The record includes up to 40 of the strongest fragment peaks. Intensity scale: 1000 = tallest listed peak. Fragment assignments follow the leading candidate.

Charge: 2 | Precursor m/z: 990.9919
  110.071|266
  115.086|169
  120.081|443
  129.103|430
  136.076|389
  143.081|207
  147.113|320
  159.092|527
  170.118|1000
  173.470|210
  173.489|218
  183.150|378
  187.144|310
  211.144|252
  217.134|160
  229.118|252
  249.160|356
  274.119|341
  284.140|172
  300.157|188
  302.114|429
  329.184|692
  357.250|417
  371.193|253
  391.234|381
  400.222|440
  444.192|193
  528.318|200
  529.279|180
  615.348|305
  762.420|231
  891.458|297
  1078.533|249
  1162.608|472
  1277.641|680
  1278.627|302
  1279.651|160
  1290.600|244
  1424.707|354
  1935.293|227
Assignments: 147.113 y1 | 357.250 y3 | 528.318 y5 | 615.348 y6 | 762.420 y7 | 891.458 y8 | 1162.608 y10 | 1277.641 y11 | 1424.707 y12 | 143.081 b2 | 371.193 b4 | 129.103 y1-H2O | 115.086 a2 | 300.157 int. AID | 120.081 imm F | 159.092 imm W
Proposed peptide: AAIDWFDGK(+86.04)EFSGNPIK
Chance of being right: 0.90
Modifications: hydroxyisobutyrylation on K9; Explained intensity: 41%; Bond coverage: 11 of 16; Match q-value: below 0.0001

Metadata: In terms of species, the sample is from Mus musculus. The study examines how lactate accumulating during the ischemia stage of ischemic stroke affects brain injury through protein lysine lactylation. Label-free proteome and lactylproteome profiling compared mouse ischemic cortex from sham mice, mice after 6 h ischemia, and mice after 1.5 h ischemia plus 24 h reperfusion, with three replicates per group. Brain tissue lysed in 8 M urea, reduced, alkylated, trypsin digested; lactylpeptides enriched with pan anti-lactyllysine antibody beads; nanoLC (EASY-nLC 1000, 15 cm C18) on Q Exactive Plus, DDA top 12. The peptides come from proteins digested with trypsin. The instrument was Q Exactive Plus, and the fragmentation method was HCD.